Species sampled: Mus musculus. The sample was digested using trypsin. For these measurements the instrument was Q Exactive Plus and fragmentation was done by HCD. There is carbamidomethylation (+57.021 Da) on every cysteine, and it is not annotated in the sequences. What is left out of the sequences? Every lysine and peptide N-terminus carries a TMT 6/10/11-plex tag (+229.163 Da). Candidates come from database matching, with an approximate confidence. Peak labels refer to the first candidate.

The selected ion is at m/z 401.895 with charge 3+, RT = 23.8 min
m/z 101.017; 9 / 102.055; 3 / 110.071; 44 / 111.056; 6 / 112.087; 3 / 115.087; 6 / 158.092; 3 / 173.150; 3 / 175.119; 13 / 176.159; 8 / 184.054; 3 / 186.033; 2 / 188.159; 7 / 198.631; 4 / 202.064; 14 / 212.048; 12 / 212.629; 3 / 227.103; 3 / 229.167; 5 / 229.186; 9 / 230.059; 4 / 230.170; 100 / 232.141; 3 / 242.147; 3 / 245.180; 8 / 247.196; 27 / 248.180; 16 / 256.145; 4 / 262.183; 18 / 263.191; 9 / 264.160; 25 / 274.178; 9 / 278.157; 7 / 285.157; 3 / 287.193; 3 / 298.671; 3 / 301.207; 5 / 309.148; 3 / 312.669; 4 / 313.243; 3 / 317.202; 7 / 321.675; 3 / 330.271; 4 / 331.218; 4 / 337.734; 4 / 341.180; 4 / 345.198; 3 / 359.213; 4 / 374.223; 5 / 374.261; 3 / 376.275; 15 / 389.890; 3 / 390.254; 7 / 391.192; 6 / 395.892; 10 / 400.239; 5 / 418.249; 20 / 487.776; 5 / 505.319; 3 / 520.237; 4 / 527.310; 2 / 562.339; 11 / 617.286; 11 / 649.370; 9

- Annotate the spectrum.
  102.055 Imm-E; 110.071 Imm-H; 230.170 intact tag; 278.157 b3++; 312.669 b4-H2O++; 317.202 b1+; 321.675 b4++; 341.180 b5-H2O++; 376.275 y1+; 390.254 a2+; 395.892 prec-H2O+++; 400.239 b2-H2O+; 418.249 b2+; 505.319 y2+; 527.310 a3+; 562.339 y3+; 649.370 y4+

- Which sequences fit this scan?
  STHSGEK
Conf.: 0.99

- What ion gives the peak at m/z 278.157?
  Peak m/z 278.157 -> b3++: the first 3 residues (STH), charge 2+.

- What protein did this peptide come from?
  Zinc finger protein 62 (Zfp62, Q8C827), residues 207 to 213; number of other genes with the same peptide: 1.